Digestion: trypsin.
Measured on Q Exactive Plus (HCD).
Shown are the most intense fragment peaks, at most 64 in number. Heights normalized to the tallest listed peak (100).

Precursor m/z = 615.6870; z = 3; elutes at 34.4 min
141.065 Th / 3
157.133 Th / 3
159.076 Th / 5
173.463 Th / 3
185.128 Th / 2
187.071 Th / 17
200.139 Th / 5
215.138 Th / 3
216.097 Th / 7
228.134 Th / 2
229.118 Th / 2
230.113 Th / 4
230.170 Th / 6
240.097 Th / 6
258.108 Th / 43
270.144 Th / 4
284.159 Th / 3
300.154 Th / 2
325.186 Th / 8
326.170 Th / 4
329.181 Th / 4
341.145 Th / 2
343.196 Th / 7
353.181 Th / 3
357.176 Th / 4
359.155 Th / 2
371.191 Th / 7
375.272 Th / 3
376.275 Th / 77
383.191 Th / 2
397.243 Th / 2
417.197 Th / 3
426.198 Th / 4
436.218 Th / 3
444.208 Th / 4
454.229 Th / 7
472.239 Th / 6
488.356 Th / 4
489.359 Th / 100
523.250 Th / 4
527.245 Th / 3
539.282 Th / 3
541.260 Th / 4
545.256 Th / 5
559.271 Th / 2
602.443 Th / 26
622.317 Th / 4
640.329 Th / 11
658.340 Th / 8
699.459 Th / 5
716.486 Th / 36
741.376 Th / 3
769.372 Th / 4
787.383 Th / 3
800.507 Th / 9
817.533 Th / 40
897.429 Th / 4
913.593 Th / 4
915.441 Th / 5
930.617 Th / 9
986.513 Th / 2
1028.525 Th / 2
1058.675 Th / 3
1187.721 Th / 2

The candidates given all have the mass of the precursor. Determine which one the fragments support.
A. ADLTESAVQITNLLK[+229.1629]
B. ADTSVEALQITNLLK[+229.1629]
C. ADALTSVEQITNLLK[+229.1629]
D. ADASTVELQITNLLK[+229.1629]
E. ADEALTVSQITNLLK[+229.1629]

Answer: C

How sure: 99%
Peak identities: 376.275 -> y1 +K[+229.1629], 489.359 -> y2 +L, 602.443 -> y3 +L, 716.486 -> y4 +N, 817.533 -> y5 +T, 930.617 -> y6 +I, 1058.675 -> y7 +Q, 1187.721 -> y8 +E, 187.071 -> b2 +AD, 258.108 -> b3 +A, 371.191 -> b4 +L, 472.239 -> b5 +T, 559.271 -> b6 +S, 658.340 -> b7 +V, 787.383 -> b8 +E, 915.441 -> b9 +Q, 1028.525 -> b10 +I, 699.459 -> y4-NH3, 800.507 -> y5-NH3, 913.593 -> y6-NH3, 240.097 -> b3-H2O, 353.181 -> b4-H2O, 454.229 -> b5-H2O, 541.260 -> b6-H2O, 640.329 -> b7-H2O, 769.372 -> b8-H2O, 897.429 -> b9-H2O, 159.076 -> a2, 230.113 -> a3, 343.196 -> a4, 157.133 -> AL-CO internal, 185.128 -> AL internal, 200.139 -> NL-CO internal, 215.138 -> LT internal, 216.097 -> TN internal, 228.134 -> NL internal, 229.118 -> VE internal, 300.154 -> DAL internal, 329.181 -> ITN internal, 357.176 -> VEQ internal, 417.197 -> TSVE internal, 444.208 -> SVEQ internal, 230.170 -> whole tag